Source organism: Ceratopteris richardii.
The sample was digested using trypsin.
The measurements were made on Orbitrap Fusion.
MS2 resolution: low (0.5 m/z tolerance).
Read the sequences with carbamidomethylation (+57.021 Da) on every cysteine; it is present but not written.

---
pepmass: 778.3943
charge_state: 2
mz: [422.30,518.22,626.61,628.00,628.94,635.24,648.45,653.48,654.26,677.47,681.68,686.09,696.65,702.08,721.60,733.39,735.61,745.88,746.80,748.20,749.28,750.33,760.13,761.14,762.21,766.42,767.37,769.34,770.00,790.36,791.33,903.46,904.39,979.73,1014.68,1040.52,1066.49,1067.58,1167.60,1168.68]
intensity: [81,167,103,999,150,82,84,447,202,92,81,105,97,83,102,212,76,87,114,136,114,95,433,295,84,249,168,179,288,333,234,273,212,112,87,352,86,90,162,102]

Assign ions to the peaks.
mz,ion
422.30,y3 +FQK
733.39,y6 +PDV
790.36,y7 +G
903.46,y8 +L
1066.49,y9 +Y
1167.60,y10 +T
648.45,y11^2 +Q
653.48,b5
766.42,b6 +L
635.24,b5-H2O
769.34,precursor-H2O^2
1168.68,y10 iso1

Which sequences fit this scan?
- M(+15.99)LQTYLGPDVFQK, 99%

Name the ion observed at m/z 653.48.
Peak at m/z 653.48, assigned b5: the first 5 residues (MLQTY), charge 1+.